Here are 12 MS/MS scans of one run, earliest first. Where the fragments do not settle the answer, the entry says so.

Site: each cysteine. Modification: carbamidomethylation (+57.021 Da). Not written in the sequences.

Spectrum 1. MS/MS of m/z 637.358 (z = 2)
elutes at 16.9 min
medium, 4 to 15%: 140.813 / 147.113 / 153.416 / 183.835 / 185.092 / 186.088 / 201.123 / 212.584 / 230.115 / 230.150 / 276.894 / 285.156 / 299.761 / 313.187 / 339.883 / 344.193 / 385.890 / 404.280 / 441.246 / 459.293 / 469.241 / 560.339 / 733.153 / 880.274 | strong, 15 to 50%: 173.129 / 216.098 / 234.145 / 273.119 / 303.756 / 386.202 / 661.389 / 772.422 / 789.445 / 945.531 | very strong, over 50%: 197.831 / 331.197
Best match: ISQGVQTTKPSK
Posterior probability: 99%
Lower-ranked matches: n/a
Mods: none; Calculated mass: 1272.7038 Da; Cleavages seen: 10 of 11; Source protein: Immmunoglobulin lambda light chain variable region (IGL, A0A0A1E6L5); Protein's organism: Equus caballus; Precursor neutral mass: 1272.701 Da
Annotation: 147.113 (y1), 173.129 (a2), 185.092 (internal PS), 186.088 (internal QG), 201.123 (b2), 216.098 (internal SQ), 230.115 (internal QT), 230.150 (internal TK), 234.145 (y2), 273.119 (internal SQG), 285.156 (internal QGV), 313.187 (y3-H2O), 331.197 (y3), 386.202 (b4), 459.293 (y4), 560.339 (y5), 661.389 (y6), 772.422 (y7-NH3), 789.445 (y7), 945.531 (y9)

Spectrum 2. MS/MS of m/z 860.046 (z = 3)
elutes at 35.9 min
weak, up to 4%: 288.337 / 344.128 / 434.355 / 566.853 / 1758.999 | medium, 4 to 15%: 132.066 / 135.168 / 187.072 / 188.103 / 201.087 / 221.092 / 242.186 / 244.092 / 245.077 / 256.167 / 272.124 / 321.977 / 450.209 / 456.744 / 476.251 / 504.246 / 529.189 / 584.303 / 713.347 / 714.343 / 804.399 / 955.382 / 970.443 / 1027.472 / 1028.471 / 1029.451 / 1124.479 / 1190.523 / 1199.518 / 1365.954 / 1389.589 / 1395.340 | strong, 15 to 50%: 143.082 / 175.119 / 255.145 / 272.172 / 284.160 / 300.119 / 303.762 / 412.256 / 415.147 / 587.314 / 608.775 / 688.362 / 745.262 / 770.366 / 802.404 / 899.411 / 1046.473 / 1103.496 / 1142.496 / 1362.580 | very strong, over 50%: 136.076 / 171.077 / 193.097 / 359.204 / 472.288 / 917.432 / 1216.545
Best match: GYP[+15.9949]GLKGDEGEAGDP[+15.9949]GEDNTDISPR
Posterior probability: 70%
Lower-ranked matches: something else (confidence 30%)
Precursor neutral mass: 2577.116 Da
Annotation: 136.076 (immonium Y), 143.082 (internal P[+15.9949]G-CO), 171.077 (internal P[+15.9949]G), 175.119 (y1), 187.072 (internal EG), 193.097 (a2), 201.087 (internal EA), 221.092 (b2), 242.186 (internal LK), 244.092 (internal AGD), 245.077 (internal DE), 255.145 (y2-NH3), 272.172 (y2), 284.160 (internal P[+15.9949]GL), 300.119 (internal P[+15.9949]GE), 359.204 (y3), 412.256 (internal P[+15.9949]GLK), 415.147 (internal DP[+15.9949]GE), 450.209 (y8-H2O++), 472.288 (y4), 476.251 (a5), 504.246 (b5), 529.189 (internal P[+15.9949]GEDN), 584.303 (internal P[+15.9949]GLKGD), 587.314 (y5), 608.775 (y11++), 688.362 (y6), 802.404 (y7), 917.432 (y8), 1028.471 (y9-H2O), 1029.451 (y9-NH3), 1046.473 (y9), 1103.496 (y10), 1190.523 (b12), 1199.518 (y11-NH3), 1216.545 (y11), 1362.580 (b14)

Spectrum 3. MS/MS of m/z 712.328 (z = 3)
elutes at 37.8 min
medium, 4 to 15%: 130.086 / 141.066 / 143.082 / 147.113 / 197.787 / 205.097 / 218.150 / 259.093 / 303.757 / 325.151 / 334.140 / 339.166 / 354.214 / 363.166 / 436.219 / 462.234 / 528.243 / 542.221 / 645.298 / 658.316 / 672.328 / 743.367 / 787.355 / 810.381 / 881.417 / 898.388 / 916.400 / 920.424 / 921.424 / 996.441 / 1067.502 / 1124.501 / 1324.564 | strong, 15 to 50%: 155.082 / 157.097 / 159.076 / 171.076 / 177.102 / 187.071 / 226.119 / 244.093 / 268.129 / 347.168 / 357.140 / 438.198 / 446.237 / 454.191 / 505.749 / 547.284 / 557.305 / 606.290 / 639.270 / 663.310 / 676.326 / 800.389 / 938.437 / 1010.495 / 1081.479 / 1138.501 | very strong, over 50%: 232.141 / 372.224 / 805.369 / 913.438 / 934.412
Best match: GRCREQICMEAPPSSEAR as its M+1 isotope
Posterior probability: 50%
Lower-ranked matches: something else (confidence 50%)
Precursor neutral mass: 2133.962 Da (M+1 peak)
Annotation: 357.140 (b3-NH3), 462.234 (y4), 743.367 (y7), 787.355 (b6)

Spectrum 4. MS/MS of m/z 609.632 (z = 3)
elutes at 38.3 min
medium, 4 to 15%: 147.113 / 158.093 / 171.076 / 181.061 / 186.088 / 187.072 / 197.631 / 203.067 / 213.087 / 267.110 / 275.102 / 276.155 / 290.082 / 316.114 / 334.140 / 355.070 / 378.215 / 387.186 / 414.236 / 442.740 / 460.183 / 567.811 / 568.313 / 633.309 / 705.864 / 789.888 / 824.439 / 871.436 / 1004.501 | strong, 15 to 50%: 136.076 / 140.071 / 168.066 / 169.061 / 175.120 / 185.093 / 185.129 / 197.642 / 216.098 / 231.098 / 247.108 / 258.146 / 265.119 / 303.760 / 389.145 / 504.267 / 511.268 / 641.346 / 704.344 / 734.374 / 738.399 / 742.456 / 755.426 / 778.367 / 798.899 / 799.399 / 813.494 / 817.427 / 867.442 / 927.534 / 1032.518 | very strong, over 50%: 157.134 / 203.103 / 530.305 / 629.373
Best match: TEEGEFLHEGGGVRGPR
Posterior probability: 99%
Lower-ranked matches: n/a
Mods: none; Calculated mass: 1825.8707 Da; Cleavages seen: 10 of 16; Source protein: Fibrinogen alpha chain (FGA, A0A3Q2HTG2); Protein's organism: Equus caballus; Precursor neutral mass: 1825.874 Da
Annotation: 158.093 (y1-NH3), 175.120 (y1), 203.103 (a2), 213.087 (b2-H2O), 231.098 (b2), 316.114 (internal EEG), 334.140 (internal GEF), 378.215 (y8++), 442.740 (y9++), 511.268 (y10++), 567.811 (y11++), 641.346 (y12++), 705.864 (y13++), 734.374 (y14++), 738.399 (y8-NH3), 755.426 (y8), 778.367 (b15++), 789.888 (y15-H2O++), 798.899 (y15++), 799.399 (y15++ iso1), 867.442 (y9-NH3), 1004.501 (y10-NH3)

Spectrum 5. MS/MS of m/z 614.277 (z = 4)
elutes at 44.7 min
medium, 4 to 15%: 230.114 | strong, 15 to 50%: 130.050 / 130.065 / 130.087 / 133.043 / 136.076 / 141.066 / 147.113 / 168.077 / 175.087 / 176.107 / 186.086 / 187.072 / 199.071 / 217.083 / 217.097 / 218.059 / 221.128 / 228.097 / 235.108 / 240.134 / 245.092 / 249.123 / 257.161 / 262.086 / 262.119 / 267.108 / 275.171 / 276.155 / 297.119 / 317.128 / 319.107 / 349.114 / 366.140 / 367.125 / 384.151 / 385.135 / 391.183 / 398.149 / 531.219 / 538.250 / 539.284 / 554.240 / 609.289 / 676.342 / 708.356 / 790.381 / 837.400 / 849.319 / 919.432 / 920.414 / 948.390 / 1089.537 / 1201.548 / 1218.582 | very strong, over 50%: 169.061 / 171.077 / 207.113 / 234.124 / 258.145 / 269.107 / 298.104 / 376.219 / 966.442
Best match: QGTTFTCGVM[+15.9949]HEAVENHYTQK
Posterior probability: 95%
Lower-ranked matches: n/a
Mods: oxidation on M10; Calculated mass: 2453.0740 Da; Cleavages seen: 10 of 20; Source protein: Immunoglobulin heavy constant mu (IGHM, A0A3Q2I9S7); Protein's organism: Equus caballus; Precursor neutral mass: 2453.079 Da
Annotation: 130.087 (y1-NH3), 133.043 (immonium C(cam)), 136.076 (immonium Y), 147.113 (y1), 168.077 (b2-H2O), 169.061 (b2-NH3), 186.086 (b2), 257.161 (y2-H2O), 258.145 (y2-NH3), 275.171 (y2), 317.128 (internal CGV), 319.107 (internal TCG), 376.219 (y3), 539.284 (y4), 676.342 (y5), 790.381 (y6), 919.432 (y7), 1089.537 (y9), 1201.548 (y10-NH3), 1218.582 (y10)

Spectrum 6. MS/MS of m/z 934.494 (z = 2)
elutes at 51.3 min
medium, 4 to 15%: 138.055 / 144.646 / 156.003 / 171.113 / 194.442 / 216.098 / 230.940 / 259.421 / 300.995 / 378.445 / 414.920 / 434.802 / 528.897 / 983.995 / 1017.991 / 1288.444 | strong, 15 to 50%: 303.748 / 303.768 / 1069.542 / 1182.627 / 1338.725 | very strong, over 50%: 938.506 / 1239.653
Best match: SGLGSQVGLMP[+15.9949]GSVGPVGPR
Posterior probability: 30%
Lower-ranked matches: something else (confidence 70%)
Precursor neutral mass: 1866.973 Da
Annotation: 171.113 (internal GL), 216.098 (internal SQ), 938.506 (y10), 1069.542 (y11), 1182.627 (y12), 1239.653 (y13), 1338.725 (y14)

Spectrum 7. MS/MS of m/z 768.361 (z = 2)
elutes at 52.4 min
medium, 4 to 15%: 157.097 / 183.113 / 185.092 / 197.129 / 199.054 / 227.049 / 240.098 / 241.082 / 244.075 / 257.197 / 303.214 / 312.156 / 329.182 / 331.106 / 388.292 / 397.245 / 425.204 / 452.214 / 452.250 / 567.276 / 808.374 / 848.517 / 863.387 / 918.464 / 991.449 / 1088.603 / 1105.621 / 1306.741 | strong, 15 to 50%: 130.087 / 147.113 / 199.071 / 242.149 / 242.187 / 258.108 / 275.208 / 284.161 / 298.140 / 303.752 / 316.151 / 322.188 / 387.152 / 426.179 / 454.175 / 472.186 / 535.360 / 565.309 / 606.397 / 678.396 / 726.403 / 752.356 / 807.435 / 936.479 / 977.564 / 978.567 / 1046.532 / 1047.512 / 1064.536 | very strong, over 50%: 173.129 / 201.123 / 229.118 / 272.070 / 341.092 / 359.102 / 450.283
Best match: CQ[-17.0265]SLQEELDFRK
Posterior probability: 75%
Lower-ranked matches: something else (confidence 25%)
Precursor neutral mass: 1534.707 Da
Annotation: 130.087 (y1-NH3), 147.113 (y1), 173.129 (internal SL-CO), 183.113 (internal SL-H2O), 199.071 (internal Q[-17.0265]S), 201.123 (internal SL), 229.118 (internal LD), 240.098 (internal QE-H2O), 242.149 (internal LQ), 244.075 (a2), 258.108 (internal QE), 272.070 (b2), 303.214 (y2), 312.156 (internal Q[-17.0265]SL), 329.182 (internal SLQ), 331.106 (a3), 341.092 (b3-H2O), 359.102 (b3), 387.152 (internal QEE), 450.283 (y3), 454.175 (b4-H2O), 472.186 (b4), 565.309 (y4), 678.396 (y5), 807.435 (y6), 918.464 (y7-H2O), 936.479 (y7), 1046.532 (y8-H2O), 1047.512 (y8-NH3), 1064.536 (y8)

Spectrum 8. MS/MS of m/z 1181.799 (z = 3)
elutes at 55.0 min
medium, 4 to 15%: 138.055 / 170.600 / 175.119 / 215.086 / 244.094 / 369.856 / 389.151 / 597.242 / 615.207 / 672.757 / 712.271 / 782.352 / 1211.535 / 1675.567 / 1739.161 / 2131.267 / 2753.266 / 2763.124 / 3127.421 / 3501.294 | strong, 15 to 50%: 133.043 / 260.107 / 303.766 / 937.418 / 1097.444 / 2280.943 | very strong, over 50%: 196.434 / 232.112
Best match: CVENECVCDAGFTGEDCSELICPKDCFDR as its M+1 isotope
Posterior probability: 85%
Lower-ranked matches: something else (confidence 15%)
Mods: only the fixed ones; Calculated mass: 3541.3659 Da; Cleavages seen: 7 of 28; Source protein: Tenascin (TNC, A0A3Q2HD92); Protein's organism: Equus caballus; Precursor neutral mass: 3542.375 Da (M+1 peak)
Annotation: 133.043 (a1), 175.119 (y1), 232.112 (a2), 244.094 (internal EN), 260.107 (b2), 389.151 (b3), 597.242 (y4), 615.207 (b5-NH3), 712.271 (y5), 937.418 (y7), 1097.444 (y8)

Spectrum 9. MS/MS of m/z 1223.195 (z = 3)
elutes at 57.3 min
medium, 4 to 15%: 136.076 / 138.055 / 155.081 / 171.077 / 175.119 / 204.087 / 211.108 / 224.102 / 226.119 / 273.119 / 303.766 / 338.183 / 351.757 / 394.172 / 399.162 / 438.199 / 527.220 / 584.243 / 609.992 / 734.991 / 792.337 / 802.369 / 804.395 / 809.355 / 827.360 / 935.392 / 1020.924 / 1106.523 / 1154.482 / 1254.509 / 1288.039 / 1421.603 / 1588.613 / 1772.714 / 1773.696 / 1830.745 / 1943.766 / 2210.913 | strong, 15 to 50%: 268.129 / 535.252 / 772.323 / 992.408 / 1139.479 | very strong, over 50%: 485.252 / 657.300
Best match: GSQGSQGPAGP[+15.9949]P[+15.9949]GPP[+15.9949]GPP[+15.9949]GPPGPSGGGYDFGYDGDFYR
Posterior probability: 10%
Lower-ranked matches: GSQGSQGPAGP[+15.9949]P[+15.9949]GPP[+15.9949]GPPGPP[+15.9949]GPSGGGYDFGYDGDFYR (confidence 10%); GSQGSQGPAGPP[+15.9949]GP[+15.9949]P[+15.9949]GPP[+15.9949]GPPGPSGGGYDFGYDGDFYR (confidence 10%); GSQGSQGPAGPP[+15.9949]GP[+15.9949]P[+15.9949]GPPGPP[+15.9949]GPSGGGYDFGYDGDFYR (confidence 10%); something else (confidence 60%)
Precursor neutral mass: 3666.563 Da
Annotation under the best match: 136.076 (immonium Y), 155.081 (internal GP), 171.077 (internal GP[+15.9949]), 175.119 (y1), 211.108 (internal PP[+15.9949]), 226.119 (internal GPA), 268.129 (internal P[+15.9949]GP), 273.119 (b3), 338.183 (y2), 399.162 (b5-H2O), 438.199 (internal P[+15.9949]GPP[+15.9949]G), 485.252 (y3), 527.220 (b6-H2O), 535.252 (internal P[+15.9949]GPP[+15.9949]GP), 584.243 (b7-H2O), 657.300 (y5), 772.323 (y6), 809.355 (b10-H2O), 827.360 (b10), 935.392 (y7), 992.408 (y8), 1139.479 (y9), 1254.509 (y10), 1588.613 (y14), 1772.714 (y16)

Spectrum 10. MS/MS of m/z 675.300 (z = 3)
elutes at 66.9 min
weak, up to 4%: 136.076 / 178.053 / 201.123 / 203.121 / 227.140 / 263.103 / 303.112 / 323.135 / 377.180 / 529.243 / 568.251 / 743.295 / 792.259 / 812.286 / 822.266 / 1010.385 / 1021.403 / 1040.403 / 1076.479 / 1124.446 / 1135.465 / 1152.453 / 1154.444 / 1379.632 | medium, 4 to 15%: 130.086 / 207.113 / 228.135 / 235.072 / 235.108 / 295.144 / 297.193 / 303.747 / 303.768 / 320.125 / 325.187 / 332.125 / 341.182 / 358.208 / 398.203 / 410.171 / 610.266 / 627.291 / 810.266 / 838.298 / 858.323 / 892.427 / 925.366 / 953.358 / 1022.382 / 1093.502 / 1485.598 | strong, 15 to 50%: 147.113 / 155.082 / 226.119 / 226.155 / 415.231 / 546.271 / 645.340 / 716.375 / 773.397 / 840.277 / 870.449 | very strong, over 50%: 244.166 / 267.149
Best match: FFDSFGDLSNPGAVMGNPK with an aluminium ion in place of three protons (+23.958 Da) (unlocalised)
Posterior probability: 90%
Lower-ranked matches: n/a
Source protein: Hemoglobin subunit beta (HBB, P02062); Protein's organism: Equus caballus; Precursor neutral mass: 2022.878 Da
Annotation: 130.086 (y1-NH3), 147.113 (y1), 155.082 (internal PG), 201.123 (internal LS), 207.113 (internal SF-CO), 226.119 (internal PGA), 226.155 (y2-H2O), 227.140 (y2-NH3), 228.135 (internal GAV), 235.108 (internal SF), 244.166 (y2), 263.103 (internal FD), 267.149 (a2), 295.144 (b2), 303.112 (internal MGN), 325.187 (internal PGAV), 341.182 (y3-NH3), 358.208 (y3), 398.203 (y4-NH3), 410.171 (b3), 415.231 (y4), 529.243 (y5-NH3), 546.271 (y5), 645.340 (y6), 716.375 (y7), 773.397 (y8), 812.286 (a7), 822.266 (b7-H2O), 840.277 (b7), 870.449 (y9), 925.366 (a8), 953.358 (b8), 1022.382 (b9-H2O), 1040.403 (b9), 1154.444 (b10)

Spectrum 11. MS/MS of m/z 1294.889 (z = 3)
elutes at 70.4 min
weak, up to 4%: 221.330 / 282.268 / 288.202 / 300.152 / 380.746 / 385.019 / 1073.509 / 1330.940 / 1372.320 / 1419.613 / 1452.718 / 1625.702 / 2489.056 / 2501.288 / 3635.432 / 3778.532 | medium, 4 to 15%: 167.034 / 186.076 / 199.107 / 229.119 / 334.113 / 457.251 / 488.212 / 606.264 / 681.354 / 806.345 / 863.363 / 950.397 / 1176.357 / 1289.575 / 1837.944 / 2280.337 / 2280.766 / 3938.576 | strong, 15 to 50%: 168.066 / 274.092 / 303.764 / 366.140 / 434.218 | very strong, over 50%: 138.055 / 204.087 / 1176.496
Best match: DLIETCCAAGQQWAIDNDECLEIPESGAEGDVCR as its M+1 isotope
Posterior probability: 55%
Lower-ranked matches: something else (confidence 45%)
Precursor neutral mass: 3881.645 Da (M+1 peak)
Annotation: 229.119 (b2), 300.152 (internal AID), 434.218 (y3), 606.264 (y5), 806.345 (y7), 863.363 (y8), 950.397 (y9), 1176.496 (y11), 1289.575 (y12)

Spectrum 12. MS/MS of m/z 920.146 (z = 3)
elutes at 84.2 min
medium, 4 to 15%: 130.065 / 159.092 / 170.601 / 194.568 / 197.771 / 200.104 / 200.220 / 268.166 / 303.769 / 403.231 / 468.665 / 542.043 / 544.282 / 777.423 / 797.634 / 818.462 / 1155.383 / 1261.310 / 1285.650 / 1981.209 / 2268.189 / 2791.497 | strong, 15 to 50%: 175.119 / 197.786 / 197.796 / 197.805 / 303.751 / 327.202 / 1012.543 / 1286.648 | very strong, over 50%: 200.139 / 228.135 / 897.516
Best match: NLVTDLVTENTATVSWDPVQAVIDR as its M+2 isotope
Posterior probability: 90%
Lower-ranked matches: n/a
Mods: none; Calculated mass: 2755.4028 Da; Cleavages seen: 7 of 24; Source protein: Tenascin-N (TNN, A0A9L0RQL3); Protein's organism: Equus caballus; Precursor neutral mass: 2757.416 Da (M+2 peak)
Annotation: 159.092 (immonium W), 175.119 (y1), 200.104 (internal QA), 200.139 (a2), 228.135 (b2), 327.202 (b3), 403.231 (y3), 897.516 (y8), 1012.543 (y9), 1285.650 (y11), 1286.648 (y11 iso1)

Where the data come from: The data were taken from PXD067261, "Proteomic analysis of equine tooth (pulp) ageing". The sample originates from Equus caballus. Experimental condition: material: dental pulp of cheek tooth; extract: guanidine hydrochloride extract. The peptides result from digestion with trypsin. Instrument: Q Exactive HF.